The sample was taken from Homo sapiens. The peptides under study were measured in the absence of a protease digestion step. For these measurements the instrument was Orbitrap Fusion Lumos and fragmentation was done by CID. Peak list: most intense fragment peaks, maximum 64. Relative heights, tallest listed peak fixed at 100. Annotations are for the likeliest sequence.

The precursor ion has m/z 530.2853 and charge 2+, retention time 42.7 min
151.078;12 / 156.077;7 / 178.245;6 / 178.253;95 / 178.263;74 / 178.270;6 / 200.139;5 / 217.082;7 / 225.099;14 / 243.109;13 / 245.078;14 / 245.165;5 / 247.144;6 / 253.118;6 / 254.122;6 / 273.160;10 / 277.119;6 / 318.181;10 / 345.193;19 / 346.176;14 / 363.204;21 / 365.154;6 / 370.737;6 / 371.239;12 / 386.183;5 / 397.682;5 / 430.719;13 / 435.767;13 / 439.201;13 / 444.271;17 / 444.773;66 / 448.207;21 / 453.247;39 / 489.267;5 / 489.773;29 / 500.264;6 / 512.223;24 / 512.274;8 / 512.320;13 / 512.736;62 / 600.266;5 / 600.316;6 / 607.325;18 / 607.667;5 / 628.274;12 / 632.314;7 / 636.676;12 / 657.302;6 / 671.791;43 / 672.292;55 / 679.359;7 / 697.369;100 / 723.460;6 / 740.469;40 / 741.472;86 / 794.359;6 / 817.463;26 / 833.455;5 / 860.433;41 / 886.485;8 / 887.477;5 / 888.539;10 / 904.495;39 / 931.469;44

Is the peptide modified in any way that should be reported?
No, there is none to report.

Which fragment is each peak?
156.077 y1; 200.139 b2; 225.099 y2-H2O; 243.109 y2; 345.193 b3-H2O; 346.176 b3-NH3; 363.204 b3; 430.719 y7++; 453.247 y4; 600.316 y5; 607.325 b5; 679.359 y6-H2O; 697.369 y6; 817.463 b7; 860.433 y7; 886.485 b8-H2O; 904.495 b8; 931.469 y8

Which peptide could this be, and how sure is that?
KAYPFPLSH
P(correct): 0.99

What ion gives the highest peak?
m/z 697.369 is identified as y6, representing the last 6 residues (PFPLSH), charge 1+.

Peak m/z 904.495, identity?
m/z 904.495 is labelled b8, which refers to the first 8 residues (KAYPFPLS), charge 1+.